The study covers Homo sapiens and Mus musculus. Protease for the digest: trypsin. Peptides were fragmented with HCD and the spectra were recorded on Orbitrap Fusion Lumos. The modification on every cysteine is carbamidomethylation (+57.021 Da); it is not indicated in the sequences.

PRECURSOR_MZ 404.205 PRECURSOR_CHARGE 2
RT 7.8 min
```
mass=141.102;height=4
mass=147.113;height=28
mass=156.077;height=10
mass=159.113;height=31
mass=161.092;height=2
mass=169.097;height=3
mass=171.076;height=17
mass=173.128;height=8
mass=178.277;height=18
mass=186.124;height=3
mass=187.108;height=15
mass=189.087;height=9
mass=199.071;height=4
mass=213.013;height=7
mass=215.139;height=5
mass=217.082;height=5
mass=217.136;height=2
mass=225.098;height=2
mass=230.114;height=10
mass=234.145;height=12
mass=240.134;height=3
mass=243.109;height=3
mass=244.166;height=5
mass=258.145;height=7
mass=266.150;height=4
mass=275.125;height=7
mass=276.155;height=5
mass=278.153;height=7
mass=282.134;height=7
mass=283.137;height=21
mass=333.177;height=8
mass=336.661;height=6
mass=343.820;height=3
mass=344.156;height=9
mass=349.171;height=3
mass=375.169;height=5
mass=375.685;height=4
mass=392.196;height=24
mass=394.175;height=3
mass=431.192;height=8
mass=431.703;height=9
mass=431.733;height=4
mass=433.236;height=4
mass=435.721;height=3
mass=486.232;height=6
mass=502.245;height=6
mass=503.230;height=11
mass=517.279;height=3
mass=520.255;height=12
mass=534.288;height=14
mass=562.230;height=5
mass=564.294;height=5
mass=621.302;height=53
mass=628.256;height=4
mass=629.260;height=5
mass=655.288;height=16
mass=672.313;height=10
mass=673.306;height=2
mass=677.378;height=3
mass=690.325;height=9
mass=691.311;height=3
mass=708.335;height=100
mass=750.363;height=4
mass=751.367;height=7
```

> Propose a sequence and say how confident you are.
VSTQNMK
Probability: 99%

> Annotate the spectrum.
147.113 (y1), 278.153 (y2), 392.196 (y3), 520.255 (y4), 621.302 (y5), 708.335 (y6), 187.108 (b2), 375.169 (y3-NH3), 502.245 (y4-H2O), 503.230 (y4-NH3), 690.325 (y6-H2O), 691.311 (y6-NH3), 169.097 (b2-H2O), 159.113 (a2), 161.092 (int(ST-CO)), 171.076 (int(ST-H2O)), 189.087 (int(ST)), 230.114 (int(TQ)), 243.109 (int(QN)), 344.156 (int(TQN)), 431.192 (int(STQN))

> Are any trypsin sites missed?
It has none.

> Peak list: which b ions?
b2.

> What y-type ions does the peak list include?
y1, y2, y3, y4, y5 and y6.